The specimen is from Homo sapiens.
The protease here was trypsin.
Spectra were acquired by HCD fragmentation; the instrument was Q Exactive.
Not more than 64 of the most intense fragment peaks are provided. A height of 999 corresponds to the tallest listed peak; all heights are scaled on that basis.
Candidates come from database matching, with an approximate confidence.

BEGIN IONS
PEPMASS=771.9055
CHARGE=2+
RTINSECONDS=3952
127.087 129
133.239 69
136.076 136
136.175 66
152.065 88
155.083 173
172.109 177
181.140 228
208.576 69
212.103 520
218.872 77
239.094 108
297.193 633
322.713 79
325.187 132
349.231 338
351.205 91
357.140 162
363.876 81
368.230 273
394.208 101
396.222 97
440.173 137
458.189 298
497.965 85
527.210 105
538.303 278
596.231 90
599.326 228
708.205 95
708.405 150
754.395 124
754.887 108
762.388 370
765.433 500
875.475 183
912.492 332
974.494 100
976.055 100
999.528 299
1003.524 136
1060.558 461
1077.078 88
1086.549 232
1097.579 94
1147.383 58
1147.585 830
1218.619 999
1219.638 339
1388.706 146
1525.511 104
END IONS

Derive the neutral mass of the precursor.
Subtract 1.00728 from the m/z and multiply the result by 2: 1541.796 Da.

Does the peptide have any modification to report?
Yes, it is modified: a heavy SILAC label on R15.

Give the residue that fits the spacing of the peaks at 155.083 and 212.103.
The spacing of 57.020 matches glycine (G), whose residue mass is 57.021.

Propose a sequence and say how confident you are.
GPGLASGQLYSYPAR[Label:13C(6)]
Probability correct: 99%
Alternative assignments: none in contention

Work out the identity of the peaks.
181.140 y1
349.231 y3
599.326 y5
762.388 y6
875.475 y7
1003.524 y8
1060.558 y9
1147.585 y10
1218.619 y11
1388.706 y13
155.083 b2
212.103 b3
325.187 b4
396.222 b5
127.087 a2
297.193 a4
368.230 a5
136.076 Y immonium

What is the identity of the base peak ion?
At m/z 1218.619: y11, corresponding to the last 11 residues (ASGQLYSYPAR), charge 1+.